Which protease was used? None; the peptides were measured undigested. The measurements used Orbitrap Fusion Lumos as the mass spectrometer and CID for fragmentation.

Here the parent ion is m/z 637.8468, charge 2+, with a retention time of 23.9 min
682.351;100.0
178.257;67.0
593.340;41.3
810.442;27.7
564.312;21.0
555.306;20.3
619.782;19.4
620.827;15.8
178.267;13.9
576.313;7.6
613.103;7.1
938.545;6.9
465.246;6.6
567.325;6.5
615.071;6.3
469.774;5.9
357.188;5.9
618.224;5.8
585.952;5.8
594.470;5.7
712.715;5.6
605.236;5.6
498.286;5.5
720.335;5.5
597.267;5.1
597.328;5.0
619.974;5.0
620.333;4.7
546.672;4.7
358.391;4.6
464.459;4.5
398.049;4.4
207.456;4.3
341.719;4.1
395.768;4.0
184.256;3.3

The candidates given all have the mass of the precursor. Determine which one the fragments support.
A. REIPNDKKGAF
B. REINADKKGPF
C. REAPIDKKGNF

Answer: C, REAPIDKKGNF.

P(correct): 0.99
Fragment annotation: 682.351 = b6, 593.340 = y5, 810.442 = b7, 555.306 = b10++, 576.313 = y5-NH3, 938.545 = b8, 465.246 = y4, 567.325 = b5, 469.774 = b8++, 357.188 = b3, 498.286 = b9++